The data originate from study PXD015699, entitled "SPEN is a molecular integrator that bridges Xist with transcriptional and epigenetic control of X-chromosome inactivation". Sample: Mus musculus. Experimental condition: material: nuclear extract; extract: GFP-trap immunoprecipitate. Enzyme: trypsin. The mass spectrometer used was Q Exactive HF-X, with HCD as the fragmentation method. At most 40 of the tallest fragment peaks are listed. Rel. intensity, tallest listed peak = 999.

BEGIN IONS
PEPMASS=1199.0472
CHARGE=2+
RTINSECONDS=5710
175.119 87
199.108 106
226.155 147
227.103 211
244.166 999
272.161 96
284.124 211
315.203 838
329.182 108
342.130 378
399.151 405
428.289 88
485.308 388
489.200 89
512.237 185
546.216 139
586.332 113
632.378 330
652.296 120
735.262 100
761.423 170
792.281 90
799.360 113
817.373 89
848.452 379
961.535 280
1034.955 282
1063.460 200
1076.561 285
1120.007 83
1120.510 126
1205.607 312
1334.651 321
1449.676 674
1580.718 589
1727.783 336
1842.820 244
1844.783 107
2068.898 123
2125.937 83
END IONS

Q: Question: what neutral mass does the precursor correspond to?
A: The calculation (m/z − 1.00728) × 2 returns 2396.080 Da.

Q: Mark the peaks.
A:
| m/z | ion |
|---|---|
| 199.108 | internal PE-CO |
| 226.155 | y2-H2O |
| 227.103 | internal PE |
| 244.166 | y2 |
| 272.161 | b3 |
| 284.124 | internal GPE |
| 315.203 | y3 |
| 329.182 | b4 |
| 342.130 | internal PED |
| 399.151 | internal GPED |
| 428.289 | y4 |
| 485.308 | y5 |
| 489.200 | internal PEDF |
| 632.378 | y6 |
| 652.296 | b7-H2O |
| 735.262 | internal PEDFMD |
| 761.423 | y7 |
| 799.360 | b8-H2O |
| 817.373 | b8 |
| 848.452 | y8 |
| 961.535 | y9 |
| 1034.955 | y18++ |
| 1076.561 | y10 |
| 1120.007 | y20++ |
| 1120.510 | y20++ isotope |
| 1205.607 | y11 |
| 1334.651 | y12 |
| 1449.676 | y13 |
| 1580.718 | y14 |
| 1727.783 | y15 |
| 1842.820 | y16 |
| 2068.898 | y18 |
| 2125.937 | y19 |

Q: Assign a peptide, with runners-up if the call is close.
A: SALGPEDFMDEEDLSEFGIAPK
Probability: 0.99

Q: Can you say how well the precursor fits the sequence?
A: Error in ppm: +2.9 (calculated m/z 1199.0438).

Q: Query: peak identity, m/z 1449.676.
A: Identity of m/z 1449.676: y13 - the last 13 residues (DEEDLSEFGIAPK), charge 1+.

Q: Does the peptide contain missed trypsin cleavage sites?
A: None were missed.

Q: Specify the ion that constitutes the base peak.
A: m/z 244.166 is due to y2, that is, the last 2 residues (PK), charge 1+.